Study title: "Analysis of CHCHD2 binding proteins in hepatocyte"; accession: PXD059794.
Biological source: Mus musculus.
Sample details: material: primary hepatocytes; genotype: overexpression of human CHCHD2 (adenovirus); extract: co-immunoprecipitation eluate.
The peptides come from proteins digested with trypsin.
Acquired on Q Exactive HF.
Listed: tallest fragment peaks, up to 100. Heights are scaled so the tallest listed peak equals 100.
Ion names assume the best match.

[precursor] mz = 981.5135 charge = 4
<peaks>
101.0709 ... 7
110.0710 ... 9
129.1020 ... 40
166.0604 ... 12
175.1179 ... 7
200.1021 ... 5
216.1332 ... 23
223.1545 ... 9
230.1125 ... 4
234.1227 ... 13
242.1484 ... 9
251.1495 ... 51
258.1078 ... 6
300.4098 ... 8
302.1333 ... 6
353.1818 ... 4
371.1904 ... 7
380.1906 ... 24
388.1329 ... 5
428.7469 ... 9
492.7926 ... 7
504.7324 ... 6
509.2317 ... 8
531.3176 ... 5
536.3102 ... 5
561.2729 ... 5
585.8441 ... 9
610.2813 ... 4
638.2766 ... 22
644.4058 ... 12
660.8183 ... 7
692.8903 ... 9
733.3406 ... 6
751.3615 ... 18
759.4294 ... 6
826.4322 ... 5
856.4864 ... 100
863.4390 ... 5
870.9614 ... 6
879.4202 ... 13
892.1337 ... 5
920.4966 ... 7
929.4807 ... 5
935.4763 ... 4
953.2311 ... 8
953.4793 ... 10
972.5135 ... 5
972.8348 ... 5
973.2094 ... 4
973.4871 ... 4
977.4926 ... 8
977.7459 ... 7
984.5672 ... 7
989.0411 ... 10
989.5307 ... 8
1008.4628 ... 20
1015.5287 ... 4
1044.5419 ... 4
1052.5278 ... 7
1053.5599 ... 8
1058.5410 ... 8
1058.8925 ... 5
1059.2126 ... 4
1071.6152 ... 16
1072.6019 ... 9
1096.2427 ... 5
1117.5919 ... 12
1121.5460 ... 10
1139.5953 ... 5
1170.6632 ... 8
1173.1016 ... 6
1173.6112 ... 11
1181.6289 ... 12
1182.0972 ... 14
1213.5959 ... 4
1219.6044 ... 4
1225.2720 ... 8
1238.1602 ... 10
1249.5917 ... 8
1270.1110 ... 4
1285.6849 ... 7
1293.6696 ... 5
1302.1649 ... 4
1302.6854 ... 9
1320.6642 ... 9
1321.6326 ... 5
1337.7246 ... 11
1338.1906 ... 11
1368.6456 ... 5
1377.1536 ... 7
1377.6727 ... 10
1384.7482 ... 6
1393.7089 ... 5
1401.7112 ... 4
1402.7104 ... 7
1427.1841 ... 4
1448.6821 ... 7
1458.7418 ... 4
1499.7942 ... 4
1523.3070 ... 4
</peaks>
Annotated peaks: none
Match: unidentified
Measured neutral mass: 3922.025 Da